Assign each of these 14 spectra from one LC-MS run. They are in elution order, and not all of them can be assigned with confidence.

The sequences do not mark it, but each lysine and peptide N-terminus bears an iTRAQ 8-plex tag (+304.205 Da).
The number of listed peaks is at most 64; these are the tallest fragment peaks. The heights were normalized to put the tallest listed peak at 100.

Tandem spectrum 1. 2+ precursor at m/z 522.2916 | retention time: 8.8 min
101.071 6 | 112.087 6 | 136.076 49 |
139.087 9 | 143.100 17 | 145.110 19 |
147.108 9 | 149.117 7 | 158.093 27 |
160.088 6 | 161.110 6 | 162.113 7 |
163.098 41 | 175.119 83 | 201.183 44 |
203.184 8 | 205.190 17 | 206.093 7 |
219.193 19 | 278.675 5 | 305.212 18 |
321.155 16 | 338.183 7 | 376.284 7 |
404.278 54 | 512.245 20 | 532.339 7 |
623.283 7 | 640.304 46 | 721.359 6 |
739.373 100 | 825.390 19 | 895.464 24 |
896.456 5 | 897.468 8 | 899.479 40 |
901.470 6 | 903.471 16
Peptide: VSSAGYR [40%]
What each peak is: {"175.119": "y1+", "404.278": "b1+", "136.076": "imm(Y)", "640.304": "y6+", "158.093": "y1-NH3+", "305.212": "intact tag", "321.155": "y2-NH3+", "376.284": "a1+", "623.283": "y6-NH3+", "338.183": "y2+", "112.087": "imm(R-NH3)"}

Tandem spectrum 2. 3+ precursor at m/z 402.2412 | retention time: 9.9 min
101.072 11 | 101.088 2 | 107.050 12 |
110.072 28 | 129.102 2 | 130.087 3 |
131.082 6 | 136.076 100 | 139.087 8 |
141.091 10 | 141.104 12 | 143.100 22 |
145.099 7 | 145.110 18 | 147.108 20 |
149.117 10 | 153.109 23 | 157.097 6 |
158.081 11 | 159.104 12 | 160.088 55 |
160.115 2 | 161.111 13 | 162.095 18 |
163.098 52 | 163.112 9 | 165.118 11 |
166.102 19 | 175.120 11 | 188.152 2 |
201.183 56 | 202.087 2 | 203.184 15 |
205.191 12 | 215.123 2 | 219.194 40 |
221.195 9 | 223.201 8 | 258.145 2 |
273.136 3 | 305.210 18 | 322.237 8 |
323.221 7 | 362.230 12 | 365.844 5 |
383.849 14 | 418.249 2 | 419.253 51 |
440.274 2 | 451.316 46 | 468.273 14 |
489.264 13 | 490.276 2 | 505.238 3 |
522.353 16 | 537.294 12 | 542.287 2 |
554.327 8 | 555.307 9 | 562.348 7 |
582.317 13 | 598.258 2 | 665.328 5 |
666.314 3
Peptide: unknown

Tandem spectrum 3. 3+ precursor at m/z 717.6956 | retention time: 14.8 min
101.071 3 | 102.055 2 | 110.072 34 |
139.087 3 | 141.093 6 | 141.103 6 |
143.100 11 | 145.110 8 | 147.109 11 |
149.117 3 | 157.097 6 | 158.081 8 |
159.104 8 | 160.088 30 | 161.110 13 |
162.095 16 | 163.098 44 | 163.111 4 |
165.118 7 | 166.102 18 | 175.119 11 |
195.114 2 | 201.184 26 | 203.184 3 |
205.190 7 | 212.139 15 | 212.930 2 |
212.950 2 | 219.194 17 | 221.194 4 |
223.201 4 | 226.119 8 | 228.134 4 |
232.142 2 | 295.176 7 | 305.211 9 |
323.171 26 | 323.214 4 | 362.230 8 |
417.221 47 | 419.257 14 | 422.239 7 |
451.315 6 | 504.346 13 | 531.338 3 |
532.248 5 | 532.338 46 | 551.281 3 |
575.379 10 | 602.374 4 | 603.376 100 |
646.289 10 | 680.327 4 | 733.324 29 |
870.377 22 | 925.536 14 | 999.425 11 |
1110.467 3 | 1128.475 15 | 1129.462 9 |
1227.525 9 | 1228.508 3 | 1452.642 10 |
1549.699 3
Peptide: GGLAPPQVEEHSNNGQGR [75%]
What each peak is: {"603.376": "b4+", "417.221": "y4+", "532.338": "b3+", "110.072": "imm(H)", "323.171": "internal-PPQ", "925.536": "b7+", "419.257": "b2+", "504.346": "a3+", "175.119": "y1+", "575.379": "a4+", "305.211": "intact tag", "362.230": "b1+", "422.239": "internal-PPQV", "680.327": "internal-PPQVEE", "551.281": "internal-PPQVE", "1110.467": "y10-NH3+", "101.071": "imm(Q)", "232.142": "y2+", "102.055": "imm(E)"}

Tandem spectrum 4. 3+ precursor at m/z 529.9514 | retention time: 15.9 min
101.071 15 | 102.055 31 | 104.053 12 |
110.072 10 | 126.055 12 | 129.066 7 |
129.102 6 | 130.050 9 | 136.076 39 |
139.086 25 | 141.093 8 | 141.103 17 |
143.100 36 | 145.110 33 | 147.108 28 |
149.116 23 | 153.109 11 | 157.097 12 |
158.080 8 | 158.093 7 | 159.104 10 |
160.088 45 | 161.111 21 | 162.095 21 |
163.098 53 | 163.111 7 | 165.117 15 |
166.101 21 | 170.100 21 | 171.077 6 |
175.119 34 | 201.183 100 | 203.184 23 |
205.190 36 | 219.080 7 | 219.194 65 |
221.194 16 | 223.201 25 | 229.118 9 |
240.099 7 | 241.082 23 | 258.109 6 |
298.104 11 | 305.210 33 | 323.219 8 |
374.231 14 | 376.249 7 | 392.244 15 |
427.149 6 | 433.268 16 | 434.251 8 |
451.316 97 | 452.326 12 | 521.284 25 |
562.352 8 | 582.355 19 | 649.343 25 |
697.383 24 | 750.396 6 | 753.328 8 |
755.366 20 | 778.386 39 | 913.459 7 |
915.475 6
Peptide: unassigned

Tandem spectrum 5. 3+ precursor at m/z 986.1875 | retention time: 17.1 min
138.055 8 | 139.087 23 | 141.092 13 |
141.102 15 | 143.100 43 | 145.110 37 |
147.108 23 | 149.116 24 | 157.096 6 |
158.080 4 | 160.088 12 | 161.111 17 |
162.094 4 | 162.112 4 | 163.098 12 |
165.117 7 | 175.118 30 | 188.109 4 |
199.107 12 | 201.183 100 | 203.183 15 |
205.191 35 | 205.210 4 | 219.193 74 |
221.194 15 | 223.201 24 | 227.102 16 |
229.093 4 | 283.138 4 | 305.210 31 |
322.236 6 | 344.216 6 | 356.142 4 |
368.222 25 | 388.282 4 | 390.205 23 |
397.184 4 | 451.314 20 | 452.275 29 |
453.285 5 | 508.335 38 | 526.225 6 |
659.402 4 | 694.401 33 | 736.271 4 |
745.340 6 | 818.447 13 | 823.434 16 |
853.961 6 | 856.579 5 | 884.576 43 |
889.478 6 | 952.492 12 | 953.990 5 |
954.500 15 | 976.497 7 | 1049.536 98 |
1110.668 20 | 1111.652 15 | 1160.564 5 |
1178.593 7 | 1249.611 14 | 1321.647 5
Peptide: none found

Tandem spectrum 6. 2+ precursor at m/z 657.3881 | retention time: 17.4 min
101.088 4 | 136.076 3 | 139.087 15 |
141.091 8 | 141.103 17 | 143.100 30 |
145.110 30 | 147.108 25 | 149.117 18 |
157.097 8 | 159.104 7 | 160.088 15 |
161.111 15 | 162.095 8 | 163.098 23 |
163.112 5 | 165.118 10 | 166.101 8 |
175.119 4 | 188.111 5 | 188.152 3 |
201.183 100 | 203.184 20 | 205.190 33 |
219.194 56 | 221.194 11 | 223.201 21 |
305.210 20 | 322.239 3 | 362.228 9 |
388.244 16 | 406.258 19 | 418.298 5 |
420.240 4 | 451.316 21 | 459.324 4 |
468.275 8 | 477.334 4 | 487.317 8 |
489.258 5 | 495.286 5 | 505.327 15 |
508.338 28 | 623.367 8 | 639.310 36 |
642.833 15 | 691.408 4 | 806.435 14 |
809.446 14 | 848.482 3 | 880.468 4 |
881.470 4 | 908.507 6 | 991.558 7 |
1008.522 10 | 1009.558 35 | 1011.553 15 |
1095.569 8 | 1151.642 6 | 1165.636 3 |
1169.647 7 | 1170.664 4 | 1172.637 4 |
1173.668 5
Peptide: unassigned

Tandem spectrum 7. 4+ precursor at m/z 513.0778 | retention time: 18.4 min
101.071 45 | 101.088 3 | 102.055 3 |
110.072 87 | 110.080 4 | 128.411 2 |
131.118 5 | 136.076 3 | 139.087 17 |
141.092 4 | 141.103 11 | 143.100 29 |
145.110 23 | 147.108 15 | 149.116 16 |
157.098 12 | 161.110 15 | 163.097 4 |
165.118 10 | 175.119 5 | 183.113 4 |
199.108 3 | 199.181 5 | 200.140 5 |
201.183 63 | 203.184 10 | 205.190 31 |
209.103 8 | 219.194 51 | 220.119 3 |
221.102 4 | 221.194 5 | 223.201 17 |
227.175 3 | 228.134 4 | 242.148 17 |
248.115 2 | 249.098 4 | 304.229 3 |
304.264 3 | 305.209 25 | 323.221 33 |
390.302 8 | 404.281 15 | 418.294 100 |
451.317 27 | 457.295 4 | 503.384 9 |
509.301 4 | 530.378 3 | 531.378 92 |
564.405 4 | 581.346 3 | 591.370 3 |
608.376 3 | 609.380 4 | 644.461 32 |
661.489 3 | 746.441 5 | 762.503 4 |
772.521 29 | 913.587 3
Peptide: not identified

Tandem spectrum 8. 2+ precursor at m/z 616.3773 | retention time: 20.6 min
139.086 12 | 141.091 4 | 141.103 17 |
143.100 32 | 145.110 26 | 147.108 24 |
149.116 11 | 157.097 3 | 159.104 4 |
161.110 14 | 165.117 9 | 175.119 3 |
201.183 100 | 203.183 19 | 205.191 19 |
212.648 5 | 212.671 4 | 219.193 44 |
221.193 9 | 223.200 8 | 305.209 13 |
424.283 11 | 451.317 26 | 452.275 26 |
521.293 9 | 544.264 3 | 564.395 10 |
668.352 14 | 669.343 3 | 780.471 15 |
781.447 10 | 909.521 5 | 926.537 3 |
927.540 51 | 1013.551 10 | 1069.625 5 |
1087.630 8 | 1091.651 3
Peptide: no peptide assigned

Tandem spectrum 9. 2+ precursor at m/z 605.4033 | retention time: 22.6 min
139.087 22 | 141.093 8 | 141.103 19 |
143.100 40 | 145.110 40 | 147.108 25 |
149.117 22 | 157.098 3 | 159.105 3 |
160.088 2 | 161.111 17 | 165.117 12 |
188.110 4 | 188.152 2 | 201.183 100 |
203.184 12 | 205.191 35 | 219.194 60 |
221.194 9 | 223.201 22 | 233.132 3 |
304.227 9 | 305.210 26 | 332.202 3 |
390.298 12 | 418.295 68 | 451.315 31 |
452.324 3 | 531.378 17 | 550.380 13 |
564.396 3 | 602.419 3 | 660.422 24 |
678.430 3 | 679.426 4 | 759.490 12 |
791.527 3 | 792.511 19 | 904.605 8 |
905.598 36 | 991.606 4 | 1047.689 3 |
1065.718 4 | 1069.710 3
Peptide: no confident match

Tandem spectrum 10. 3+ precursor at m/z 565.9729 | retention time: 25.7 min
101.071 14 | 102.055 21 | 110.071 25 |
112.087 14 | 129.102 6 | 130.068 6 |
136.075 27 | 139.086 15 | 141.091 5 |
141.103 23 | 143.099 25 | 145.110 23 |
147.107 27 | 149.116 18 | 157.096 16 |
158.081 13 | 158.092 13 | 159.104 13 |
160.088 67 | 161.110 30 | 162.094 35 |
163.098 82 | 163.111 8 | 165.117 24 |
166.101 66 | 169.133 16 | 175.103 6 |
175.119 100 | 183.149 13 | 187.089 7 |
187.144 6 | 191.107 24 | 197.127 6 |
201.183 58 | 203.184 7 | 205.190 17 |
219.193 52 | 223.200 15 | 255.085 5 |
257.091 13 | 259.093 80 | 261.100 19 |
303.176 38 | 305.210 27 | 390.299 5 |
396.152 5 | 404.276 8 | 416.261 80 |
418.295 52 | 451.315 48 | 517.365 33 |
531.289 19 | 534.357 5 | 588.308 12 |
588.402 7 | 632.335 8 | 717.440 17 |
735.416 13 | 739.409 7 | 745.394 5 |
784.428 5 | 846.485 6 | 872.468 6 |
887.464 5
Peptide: unidentified

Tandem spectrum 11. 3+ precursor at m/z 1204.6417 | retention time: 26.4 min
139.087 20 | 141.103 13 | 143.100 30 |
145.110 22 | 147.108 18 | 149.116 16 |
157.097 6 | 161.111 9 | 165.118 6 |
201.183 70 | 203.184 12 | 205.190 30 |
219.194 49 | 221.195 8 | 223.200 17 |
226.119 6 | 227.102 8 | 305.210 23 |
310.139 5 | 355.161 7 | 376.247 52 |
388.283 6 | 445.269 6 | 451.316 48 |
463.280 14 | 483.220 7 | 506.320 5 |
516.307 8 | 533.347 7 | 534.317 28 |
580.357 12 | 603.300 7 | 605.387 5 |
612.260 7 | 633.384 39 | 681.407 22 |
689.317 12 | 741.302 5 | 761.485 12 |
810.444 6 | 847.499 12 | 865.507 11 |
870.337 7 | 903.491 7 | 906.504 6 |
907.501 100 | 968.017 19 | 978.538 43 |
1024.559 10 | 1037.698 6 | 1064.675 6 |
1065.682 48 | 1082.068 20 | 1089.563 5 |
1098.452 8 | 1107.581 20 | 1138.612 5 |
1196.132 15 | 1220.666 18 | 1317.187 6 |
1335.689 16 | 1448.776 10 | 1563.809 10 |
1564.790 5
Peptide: no peptide assigned

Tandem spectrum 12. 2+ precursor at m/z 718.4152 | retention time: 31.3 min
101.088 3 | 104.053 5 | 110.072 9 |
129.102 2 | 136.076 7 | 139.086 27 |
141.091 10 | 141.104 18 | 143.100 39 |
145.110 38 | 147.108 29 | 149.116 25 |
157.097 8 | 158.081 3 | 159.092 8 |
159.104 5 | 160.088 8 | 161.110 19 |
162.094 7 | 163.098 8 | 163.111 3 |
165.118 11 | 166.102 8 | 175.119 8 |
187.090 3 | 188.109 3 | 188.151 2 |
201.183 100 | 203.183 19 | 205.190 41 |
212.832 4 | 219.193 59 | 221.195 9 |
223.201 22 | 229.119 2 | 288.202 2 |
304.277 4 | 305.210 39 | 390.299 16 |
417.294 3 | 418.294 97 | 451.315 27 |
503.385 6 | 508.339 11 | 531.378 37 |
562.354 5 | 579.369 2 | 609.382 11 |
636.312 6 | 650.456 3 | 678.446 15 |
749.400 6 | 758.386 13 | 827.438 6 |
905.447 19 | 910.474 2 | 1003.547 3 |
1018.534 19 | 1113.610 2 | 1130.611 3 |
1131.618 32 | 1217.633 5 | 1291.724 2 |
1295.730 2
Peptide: unidentified

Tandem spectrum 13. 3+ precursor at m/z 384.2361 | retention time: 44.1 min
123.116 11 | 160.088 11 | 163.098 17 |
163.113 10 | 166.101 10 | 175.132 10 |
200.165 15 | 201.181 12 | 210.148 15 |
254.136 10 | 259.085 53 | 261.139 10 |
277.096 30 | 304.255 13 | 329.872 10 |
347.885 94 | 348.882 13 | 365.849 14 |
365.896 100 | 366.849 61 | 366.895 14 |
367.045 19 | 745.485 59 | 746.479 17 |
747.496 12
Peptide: none found

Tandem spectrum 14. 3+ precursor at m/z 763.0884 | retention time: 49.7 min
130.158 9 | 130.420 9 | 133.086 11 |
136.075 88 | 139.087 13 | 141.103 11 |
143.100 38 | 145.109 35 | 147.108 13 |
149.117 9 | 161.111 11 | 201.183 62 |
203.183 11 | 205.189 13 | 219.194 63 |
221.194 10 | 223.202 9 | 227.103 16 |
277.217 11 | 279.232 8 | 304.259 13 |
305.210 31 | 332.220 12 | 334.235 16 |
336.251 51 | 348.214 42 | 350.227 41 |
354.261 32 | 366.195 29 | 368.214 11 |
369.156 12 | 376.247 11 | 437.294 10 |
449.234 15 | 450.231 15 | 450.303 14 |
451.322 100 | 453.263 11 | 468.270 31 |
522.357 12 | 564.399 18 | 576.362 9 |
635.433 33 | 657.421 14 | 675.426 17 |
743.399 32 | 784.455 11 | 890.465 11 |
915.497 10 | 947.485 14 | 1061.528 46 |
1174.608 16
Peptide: not identified

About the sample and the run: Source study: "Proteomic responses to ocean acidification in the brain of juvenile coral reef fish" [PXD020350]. Sample species: Acanthochromis polyacanthus. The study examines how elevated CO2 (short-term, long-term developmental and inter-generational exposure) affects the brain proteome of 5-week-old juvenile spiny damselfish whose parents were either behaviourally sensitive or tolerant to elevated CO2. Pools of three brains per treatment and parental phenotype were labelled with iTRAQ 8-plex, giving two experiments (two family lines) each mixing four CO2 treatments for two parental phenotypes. Whole brain proteins from AllPrep flow-through, acetone precipitated, urea lysis, trypsin digestion, Sep-Pak desalting, iTRAQ 8-plex labelling of pooled samples, SCX fractionation into 15 fractions, nanoLC-MS/MS on Q Exactive HF, positive mode, top-10 HCD, three technical replicates. Experimental condition: material: whole brain; time: juvenile, 5 weeks old; extract: protein, tryptic peptides, SCX fractionated; mixed channels: control and elevated CO2 (short-term, long-term, inter-generational) for sensitive and tolerant parental phenotypes. The peptides come from proteins digested with trypsin. Source instrument: Q Exactive HF.